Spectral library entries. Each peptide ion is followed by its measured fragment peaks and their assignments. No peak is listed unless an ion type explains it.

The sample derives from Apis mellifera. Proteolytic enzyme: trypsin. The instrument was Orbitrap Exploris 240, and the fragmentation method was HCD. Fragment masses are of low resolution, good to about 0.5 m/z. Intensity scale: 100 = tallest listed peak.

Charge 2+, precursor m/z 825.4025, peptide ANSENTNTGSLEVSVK
129.23 19 y1-H2O
130.14 21 y1-NH3
147.27 50 y1
186.14 66 b2
228.18 28 y2-H2O
246.26 22 y2
255.17 34 b3-H2O
273.14 43 b3
315.23 16 y3-H2O
333.28 100 y3
384.24 18 b4-H2O
432.32 93 y4
488.33 15 a5
498.19 16 b5-H2O
561.35 34 y5
674.44 13 y6
761.47 23 y7
818.55 69 y8
919.51 59 y9
1015.62 14 y10-H2O
1033.60 42 y10
1248.85 32 y12
1249.70 13 y12 isotope
Assignment confidence: very strong

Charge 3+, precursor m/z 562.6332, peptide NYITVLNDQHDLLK
136.19 57 imm(Y)
147.24 27 y1
250.21 100 a2
260.20 17 y2 or b2-H2O
278.21 21 b2
296.27 17 b5²⁺
373.36 10 y3
391.23 11 b3
488.40 10 y4
625.48 10 y5
736.47 5 y6-NH3
753.49 6 y6
868.58 7 y7
982.66 12 y8
1095.69 11 y9
Assignment confidence: very strong

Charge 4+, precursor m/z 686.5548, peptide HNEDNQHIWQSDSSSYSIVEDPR
157.15 4 y1-H2O
159.17 4 imm(W)
175.17 12 y1
235.12 3 b2-NH3
252.18 5 b2
254.21 3 y2-H2O
255.17 6 y2-NH3
272.30 100 y2
381.21 3 b3
387.30 3 y3
438.28 5 b7²⁺
516.28 6 y4
615.35 19 y5
616.29 6 y5 isotope
728.38 4 y6
738.38 6 b6
739.29 3 b6 isotope
752.89 4 b12²⁺
815.52 10 y7
816.51 4 y7 isotope
875.52 9 b7
876.43 3 b7 isotope
988.50 8 b8
989.46 4 b8 isotope
1174.57 3 b9
Assignment confidence: very strong

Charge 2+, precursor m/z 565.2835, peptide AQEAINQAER
157.17 5 y1-H2O
172.17 7 a2
175.20 25 y1
183.17 63 b2-NH3
200.20 90 b2
304.19 7 y2
311.17 4 b3-H2O
312.14 18 b3-NH3
329.21 27 b3
358.28 5 y3-NH3
375.25 13 y3
383.21 8 b4-NH3
400.24 10 b4
486.35 4 y4-NH3
503.31 13 y4
504.26 5 y4 isotope
600.31 8 y5-NH3
617.39 57 y5
618.39 17 y5 isotope
713.37 4 y6-NH3
730.49 43 y6
731.45 13 y6 isotope
784.54 5 y7-NH3
801.53 60 y7
802.46 23 y7 isotope
912.52 8 y8-H2O
913.51 9 y8-NH3
930.60 100 y8
931.56 46 y8 isotope
1041.60 9 y9-NH3
1042.66 8 y9-NH3 isotope
Assignment confidence: very strong

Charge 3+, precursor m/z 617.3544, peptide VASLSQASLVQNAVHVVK
143.31 100 a2
147.29 52 y1
171.32 90 b2
173.35 84 y3²⁺
229.29 33 y2-NH3
246.32 31 y2
258.28 47 b3
328.34 35 y3-NH3
345.36 32 y3
482.43 60 y4
766.56 31 y7
877.56 27 y8-NH3
894.62 41 y8
993.73 30 y9
Assignment confidence: very strong

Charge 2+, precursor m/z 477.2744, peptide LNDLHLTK
110.21 100 imm(H)
129.21 44 y1-H2O
147.26 46 y1
200.19 18 a2
211.14 28 b2-NH3
228.17 25 b2
230.18 23 y2-H2O
248.25 39 y2
326.17 10 b3-NH3
343.26 36 b3
361.29 38 y3
498.38 41 y4
499.40 12 y4 isotope
576.35 17 b5-NH3
593.39 46 b5
594.38 11 b5 isotope
611.45 34 y5
612.48 10 y5 isotope
726.52 37 y6
727.43 11 y6 isotope
823.49 17 y7-NH3
840.53 42 y7
841.54 25 y7 isotope
Assignment confidence: very strong